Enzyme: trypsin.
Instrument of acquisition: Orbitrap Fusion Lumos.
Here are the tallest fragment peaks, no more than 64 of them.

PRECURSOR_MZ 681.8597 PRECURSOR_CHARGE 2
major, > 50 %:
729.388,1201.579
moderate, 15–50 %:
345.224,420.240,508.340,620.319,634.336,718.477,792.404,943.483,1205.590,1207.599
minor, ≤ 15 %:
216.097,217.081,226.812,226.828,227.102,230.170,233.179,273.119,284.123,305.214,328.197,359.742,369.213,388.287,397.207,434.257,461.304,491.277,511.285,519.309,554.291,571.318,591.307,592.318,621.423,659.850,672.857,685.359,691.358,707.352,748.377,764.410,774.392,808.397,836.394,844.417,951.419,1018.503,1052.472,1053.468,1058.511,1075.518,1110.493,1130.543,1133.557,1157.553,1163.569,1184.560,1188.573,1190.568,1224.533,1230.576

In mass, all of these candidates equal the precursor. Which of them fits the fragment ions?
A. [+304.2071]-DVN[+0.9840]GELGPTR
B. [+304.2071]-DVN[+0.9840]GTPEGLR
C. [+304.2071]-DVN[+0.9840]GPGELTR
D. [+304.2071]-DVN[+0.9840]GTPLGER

B ([+304.2071]-DVN[+0.9840]GTPEGLR).

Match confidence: 0.99
Peak labels: 345.224 = y_3, 571.318 = y_5, 729.388 = y_7, 844.417 = y_8, 943.483 = y_9, 420.240 = b_1, 519.309 = b_2, 634.336 = b_3, 691.358 = b_4, 792.404 = b_5, 1018.503 = b_7, 1075.518 = b_8, 328.197 = y_3-NH3, 554.291 = y_5-NH3, 774.392 = b_5-H2O, 764.410 = a_5, 672.857 = precursor-H2O^2, 284.123 = int(PEG), 397.207 = int(PEGL), 305.214 = cleaved tag